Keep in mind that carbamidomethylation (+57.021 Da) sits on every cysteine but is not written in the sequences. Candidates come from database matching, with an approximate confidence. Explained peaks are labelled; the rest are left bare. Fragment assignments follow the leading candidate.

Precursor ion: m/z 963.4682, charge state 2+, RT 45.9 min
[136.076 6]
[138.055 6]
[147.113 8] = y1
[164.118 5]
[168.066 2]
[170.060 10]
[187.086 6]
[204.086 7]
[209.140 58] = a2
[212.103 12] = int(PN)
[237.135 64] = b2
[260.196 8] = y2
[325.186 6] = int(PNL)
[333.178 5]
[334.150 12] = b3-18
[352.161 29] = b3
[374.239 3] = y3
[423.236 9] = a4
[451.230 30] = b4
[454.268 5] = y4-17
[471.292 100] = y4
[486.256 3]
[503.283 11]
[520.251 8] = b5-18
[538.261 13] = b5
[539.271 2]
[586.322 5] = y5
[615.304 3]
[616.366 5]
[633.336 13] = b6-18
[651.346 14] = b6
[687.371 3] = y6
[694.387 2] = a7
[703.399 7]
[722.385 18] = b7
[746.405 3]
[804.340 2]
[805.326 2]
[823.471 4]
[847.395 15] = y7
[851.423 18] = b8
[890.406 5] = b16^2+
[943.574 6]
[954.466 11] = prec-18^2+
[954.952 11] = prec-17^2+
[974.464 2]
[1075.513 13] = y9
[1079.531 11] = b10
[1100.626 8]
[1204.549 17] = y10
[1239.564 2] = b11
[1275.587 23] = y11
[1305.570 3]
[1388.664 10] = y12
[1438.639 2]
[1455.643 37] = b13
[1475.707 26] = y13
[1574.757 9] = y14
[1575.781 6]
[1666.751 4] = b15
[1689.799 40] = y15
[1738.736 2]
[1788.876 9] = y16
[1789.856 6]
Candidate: HVDVSLAELDCTDPNLK, confident, 99%
Mods: only the fixed ones | Chemical formula: C81H132N22O30S | Error: +0.9 ppm | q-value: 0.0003 | Protein match: Uncharacterized protein (PSYICH_LOCUS15750, A0A9P0GN27) | Protein positions: 307-323 | Protein's organism: Psylliodes chrysocephalus | Observed mass: 1924.922 Da | Residues whose order the peaks leave open: L9-D10

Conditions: The sample originates from Psylliodes chrysocephalus. Recorded for this sample: material: whole body, adult females (pool of 4). Proteins were subjected to digestion with trypsin. MS instrument: Q Exactive | fragmentation: HCD.